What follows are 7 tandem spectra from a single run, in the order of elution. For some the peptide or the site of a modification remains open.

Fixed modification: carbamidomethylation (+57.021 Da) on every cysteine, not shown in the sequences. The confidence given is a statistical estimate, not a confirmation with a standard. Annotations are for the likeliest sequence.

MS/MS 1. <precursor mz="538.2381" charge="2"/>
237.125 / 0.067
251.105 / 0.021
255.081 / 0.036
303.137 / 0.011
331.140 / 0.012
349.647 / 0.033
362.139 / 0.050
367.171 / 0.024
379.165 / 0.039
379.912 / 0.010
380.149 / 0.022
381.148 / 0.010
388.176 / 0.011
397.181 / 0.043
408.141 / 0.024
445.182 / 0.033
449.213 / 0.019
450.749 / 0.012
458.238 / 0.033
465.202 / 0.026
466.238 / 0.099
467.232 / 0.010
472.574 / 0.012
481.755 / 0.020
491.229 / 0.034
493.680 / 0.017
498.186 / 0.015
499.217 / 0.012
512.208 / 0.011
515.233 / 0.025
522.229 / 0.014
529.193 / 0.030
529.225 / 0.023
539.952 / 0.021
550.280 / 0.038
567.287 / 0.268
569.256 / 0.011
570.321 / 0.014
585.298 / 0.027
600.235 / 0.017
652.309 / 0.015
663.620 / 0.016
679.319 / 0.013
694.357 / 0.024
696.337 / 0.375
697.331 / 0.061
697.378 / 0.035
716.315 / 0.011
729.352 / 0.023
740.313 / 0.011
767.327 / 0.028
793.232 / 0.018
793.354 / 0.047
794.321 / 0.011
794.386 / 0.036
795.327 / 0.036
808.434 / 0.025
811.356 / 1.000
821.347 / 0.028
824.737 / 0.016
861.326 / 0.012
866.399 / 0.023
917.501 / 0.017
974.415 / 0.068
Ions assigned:
y3 +YQR 466.238
y4 +T 567.287
y5 +E 696.337
y6 +D 811.356
y7 +Y 974.415
b3 +TYD 380.149
y3-NH3 449.213
y6-H2O 793.354
y6-NH3 794.321
y6-H2O 2+ 397.181
b3-H2O 362.139
a2 237.125
parent-H2O 2+ 529.225
int(YDE) 408.141
Assignment: TYDETYQR
Match probability: 99%
Mods: none
Theoretical neutral mass: 1074.4618 Da
Precursor error: -0.1 ppm
Order not shown by the fragments: Y6-R8

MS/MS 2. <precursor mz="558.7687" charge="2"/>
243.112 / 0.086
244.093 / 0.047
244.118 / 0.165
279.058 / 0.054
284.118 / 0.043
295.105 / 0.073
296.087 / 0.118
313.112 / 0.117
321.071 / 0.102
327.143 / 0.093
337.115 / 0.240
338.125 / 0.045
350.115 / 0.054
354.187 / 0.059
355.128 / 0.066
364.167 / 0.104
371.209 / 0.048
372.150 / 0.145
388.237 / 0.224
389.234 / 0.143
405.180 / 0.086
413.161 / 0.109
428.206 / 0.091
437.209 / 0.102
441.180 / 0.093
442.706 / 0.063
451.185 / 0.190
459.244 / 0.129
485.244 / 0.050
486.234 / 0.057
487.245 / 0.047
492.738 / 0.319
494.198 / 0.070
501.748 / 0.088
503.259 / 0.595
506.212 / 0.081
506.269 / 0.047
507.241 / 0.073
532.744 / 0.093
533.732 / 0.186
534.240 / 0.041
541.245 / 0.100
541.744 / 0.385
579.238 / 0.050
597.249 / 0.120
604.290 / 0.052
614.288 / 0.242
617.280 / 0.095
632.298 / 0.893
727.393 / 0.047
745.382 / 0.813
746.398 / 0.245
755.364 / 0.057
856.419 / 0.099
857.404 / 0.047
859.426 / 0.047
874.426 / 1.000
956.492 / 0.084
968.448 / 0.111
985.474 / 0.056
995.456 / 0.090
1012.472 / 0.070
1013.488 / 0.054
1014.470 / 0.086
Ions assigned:
y3 +NVR 388.237
y4 +D 503.259
y5 +E 632.298
y6 +L 745.382
y7 +E 874.426
y8 2+ +Q 501.748
b2 +NQ 243.112
b3 +E 372.150
b4 +L 485.244
b5 +E 614.288
y3-NH3 371.209
y4-NH3 486.234
y7-H2O 856.419
y7-NH3 857.404
y8-NH3 985.474
y8-H2O 2+ 492.738
b3-NH3 355.128
b5-NH3 597.249
Assignment: NQELEDNVR
Match probability: 99%
Mods: none
Theoretical neutral mass: 1115.5207 Da
Precursor error: +1.9 ppm
Order not shown by the fragments: N7-R9

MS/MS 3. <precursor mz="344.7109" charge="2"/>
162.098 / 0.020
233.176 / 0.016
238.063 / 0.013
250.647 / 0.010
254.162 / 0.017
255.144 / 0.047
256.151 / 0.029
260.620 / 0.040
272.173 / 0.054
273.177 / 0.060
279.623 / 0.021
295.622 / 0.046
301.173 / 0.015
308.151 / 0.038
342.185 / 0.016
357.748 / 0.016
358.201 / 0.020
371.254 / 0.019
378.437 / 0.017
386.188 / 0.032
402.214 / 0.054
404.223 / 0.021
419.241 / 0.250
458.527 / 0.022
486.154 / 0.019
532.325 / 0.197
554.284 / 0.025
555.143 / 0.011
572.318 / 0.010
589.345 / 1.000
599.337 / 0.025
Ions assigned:
y5 532.325
y6 +G 589.345
y6-NH3 572.318
Assignment: VGGTKAR
Match probability: 55%
Other candidates: something unlisted (45%)

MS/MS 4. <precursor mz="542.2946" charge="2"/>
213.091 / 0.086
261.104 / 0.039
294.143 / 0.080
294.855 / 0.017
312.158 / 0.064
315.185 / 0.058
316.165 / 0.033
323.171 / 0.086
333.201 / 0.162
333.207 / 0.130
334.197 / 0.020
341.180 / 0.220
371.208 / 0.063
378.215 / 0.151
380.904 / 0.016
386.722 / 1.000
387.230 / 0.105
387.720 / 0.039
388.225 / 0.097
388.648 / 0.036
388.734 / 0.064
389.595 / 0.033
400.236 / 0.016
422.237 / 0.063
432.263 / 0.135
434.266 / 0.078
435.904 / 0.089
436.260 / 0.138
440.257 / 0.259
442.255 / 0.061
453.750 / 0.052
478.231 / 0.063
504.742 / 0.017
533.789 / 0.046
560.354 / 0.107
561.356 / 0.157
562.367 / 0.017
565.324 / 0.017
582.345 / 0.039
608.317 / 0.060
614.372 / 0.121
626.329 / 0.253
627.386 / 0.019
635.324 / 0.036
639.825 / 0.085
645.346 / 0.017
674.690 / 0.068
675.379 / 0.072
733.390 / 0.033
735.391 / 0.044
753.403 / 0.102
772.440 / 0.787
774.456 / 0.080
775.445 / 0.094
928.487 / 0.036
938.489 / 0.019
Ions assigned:
y3 +VWK 432.263
y4 +K 560.354
y5 +D 675.379
y6 +P 772.440
y6 2+ 386.722
y7 2+ +V 436.260
b2 +(-17.03)-QT 213.091
b3 +V 312.158
y2-H2O 315.185
y2-NH3 316.165
y6-NH3 2+ 378.215
b3-H2O 294.143
b7-H2O 733.390
parent-NH3 2+ 533.789
int(PDKVW) 626.329
Assignment: (-17.03)-QTVPDKVWK
Match probability: 99%
Mods: cyclisation to pyroglutamate on the N-terminus
Theoretical neutral mass: 1082.5760 Da
Precursor error: -1.3 ppm
Order not shown by the fragments: Q1-T2, V7-K9

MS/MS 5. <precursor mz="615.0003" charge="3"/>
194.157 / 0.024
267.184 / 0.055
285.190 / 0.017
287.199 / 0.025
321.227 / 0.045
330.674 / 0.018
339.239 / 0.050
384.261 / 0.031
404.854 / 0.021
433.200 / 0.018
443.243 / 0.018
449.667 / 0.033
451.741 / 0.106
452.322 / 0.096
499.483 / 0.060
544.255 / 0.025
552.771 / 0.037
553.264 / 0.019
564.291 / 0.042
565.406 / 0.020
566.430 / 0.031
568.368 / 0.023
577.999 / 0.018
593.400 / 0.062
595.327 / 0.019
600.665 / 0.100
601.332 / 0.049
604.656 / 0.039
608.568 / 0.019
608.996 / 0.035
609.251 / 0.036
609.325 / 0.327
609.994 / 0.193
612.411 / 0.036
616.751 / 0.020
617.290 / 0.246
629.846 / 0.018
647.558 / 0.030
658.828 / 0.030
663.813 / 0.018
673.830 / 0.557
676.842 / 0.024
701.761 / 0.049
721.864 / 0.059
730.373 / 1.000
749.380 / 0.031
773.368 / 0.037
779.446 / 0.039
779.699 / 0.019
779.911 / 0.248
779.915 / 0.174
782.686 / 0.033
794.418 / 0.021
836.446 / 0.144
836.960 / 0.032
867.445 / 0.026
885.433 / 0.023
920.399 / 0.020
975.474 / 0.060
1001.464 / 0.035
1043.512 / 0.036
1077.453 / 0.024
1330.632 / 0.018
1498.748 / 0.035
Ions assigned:
y9 2+ 553.264
y12 2+ +AGL 673.830
y13 2+ +I 730.373
y14 2+ +K 794.418
b4 384.261
b6 +IA 568.368
b12 2+ 609.325
y9-H2O 2+ 544.255
y13-NH3 2+ 721.864
parent-H2O 3+ 608.996
Assignment: IAAKIAGLYNDSEPPRK
Match probability: 70%
Other candidates: something unlisted (30%)

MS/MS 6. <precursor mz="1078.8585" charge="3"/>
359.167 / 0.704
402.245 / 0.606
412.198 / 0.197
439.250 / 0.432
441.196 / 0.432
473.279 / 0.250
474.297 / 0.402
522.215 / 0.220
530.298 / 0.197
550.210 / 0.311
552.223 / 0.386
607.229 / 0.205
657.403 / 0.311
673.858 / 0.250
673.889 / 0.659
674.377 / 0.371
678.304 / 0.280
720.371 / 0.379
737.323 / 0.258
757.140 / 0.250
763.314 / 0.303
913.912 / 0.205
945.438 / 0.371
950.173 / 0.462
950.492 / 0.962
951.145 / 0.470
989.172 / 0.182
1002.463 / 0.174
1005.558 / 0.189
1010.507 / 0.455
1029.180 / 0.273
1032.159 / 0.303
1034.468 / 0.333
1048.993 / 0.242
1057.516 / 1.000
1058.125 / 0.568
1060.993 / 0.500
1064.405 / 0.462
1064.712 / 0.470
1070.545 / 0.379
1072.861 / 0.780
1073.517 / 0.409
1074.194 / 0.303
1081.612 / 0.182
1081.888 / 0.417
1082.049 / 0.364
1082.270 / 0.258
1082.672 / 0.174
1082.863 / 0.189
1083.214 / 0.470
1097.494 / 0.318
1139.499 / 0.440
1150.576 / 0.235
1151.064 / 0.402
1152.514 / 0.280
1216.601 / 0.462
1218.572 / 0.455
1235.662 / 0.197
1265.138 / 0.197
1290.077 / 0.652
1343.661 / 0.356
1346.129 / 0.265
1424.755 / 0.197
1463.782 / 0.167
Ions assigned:
y3 +VQR 402.245
y4 +A 473.279
y6 +LA 657.403
y20 2+ 1150.576
y22 2+ +TK 1265.138
b5 550.210
b6 +G 607.229
b20 2+ 1139.499
b24 2+ 1346.129
a5 522.215
parent-H2O 3+ 1072.861
Assignment: AAEDYGVTKTDM(+15.99)FQTVDLFEGKDLAAVQR
Match probability: 90%
Mods: oxidation on M12
Theoretical neutral mass: 3233.5551 Da
Precursor error: -0.4 ppm
Order not shown by the fragments: A1-Y5, T8-K9, T10-E20, G21-D23, V27-R29

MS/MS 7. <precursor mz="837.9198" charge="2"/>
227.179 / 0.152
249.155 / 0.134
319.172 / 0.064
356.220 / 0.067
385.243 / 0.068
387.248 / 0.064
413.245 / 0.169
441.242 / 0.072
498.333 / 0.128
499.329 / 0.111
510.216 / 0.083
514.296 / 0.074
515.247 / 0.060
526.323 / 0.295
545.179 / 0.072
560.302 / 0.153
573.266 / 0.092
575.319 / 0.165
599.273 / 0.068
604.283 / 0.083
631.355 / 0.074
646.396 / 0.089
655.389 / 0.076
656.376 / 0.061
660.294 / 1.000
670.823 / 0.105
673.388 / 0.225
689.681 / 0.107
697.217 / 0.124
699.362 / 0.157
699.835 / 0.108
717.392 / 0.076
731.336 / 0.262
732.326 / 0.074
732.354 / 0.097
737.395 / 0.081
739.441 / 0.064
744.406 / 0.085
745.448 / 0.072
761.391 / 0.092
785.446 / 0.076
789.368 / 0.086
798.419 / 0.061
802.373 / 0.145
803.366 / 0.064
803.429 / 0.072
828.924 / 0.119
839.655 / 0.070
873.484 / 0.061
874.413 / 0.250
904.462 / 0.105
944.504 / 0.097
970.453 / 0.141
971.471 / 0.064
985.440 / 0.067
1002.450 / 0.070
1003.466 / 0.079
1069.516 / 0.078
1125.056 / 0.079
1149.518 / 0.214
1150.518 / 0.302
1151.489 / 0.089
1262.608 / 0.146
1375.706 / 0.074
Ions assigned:
y3 +SGR 319.172
y6 +PED 660.294
y7 +A 731.336
y8 +A 802.373
y10 +EA 1002.450
y11 +F 1149.518
y12 +L 1262.608
y13 +L 1375.706
b4 413.245
b5 +L 526.323
b6 +F 673.388
b8 +EA 873.484
b9 +A 944.504
y10-NH3 985.440
b6-H2O 655.389
a4 385.243
a5 498.333
parent-H2O 2+ 828.924
int(ELL) 356.220
y11 isotope 1150.518
Assignment: GELLLFEAAAPEDSGR
Match probability: 99%
Mods: none
Theoretical neutral mass: 1673.8261 Da
Precursor error: -0.6 ppm
Order not shown by the fragments: G1-L3, E7-A8, P11-D13, S14-R16

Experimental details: Organism of origin: Ovis aries. Digestion: trypsin. The instrument in this experiment was timsTOF Pro.